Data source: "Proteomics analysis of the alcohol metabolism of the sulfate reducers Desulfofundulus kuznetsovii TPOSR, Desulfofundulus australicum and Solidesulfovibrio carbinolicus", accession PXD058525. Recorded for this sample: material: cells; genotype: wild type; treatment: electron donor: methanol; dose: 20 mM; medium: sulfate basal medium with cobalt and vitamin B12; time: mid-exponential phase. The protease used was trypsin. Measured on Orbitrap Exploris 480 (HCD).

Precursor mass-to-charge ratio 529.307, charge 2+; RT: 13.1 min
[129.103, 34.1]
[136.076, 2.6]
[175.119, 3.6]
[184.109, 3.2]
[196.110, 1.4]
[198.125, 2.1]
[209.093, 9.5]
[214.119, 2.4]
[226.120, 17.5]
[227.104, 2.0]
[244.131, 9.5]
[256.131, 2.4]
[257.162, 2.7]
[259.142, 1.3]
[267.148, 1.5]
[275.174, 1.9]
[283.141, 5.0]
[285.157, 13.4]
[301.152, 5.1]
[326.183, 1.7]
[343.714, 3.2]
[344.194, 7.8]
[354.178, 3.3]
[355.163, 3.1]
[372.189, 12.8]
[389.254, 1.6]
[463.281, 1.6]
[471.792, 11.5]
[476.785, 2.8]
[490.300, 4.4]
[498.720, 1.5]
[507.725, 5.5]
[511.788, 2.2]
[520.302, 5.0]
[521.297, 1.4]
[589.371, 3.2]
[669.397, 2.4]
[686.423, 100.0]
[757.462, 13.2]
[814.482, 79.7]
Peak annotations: 175.119 (y1+), 389.254 (y3+), 490.300 (y4+), 589.371 (y5+), 686.423 (y6+), 343.714 (y6++), 757.462 (y7+), 814.482 (y8+), 471.792 (y9++), 244.131 (b2+), 301.152 (b3+), 372.189 (b4+), 259.142 (y2-NH3+), 669.397 (y6-NH3+), 463.281 (y9-NH3++), 226.120 (b2-H2O+), 227.104 (b2-NH3+), 283.141 (b3-H2O+), 354.178 (b4-H2O+), 355.163 (b4-NH3+), 344.194 (a4+), 520.302 (precursor-H2O++), 257.162 (internal KGA)
ID: DKGAPVTLTR
How sure: firm
Alternatives: none
Formula: C45H80N14O15; Monoisotopic mass: 1056.5928 Da; Matched intensity: 77%; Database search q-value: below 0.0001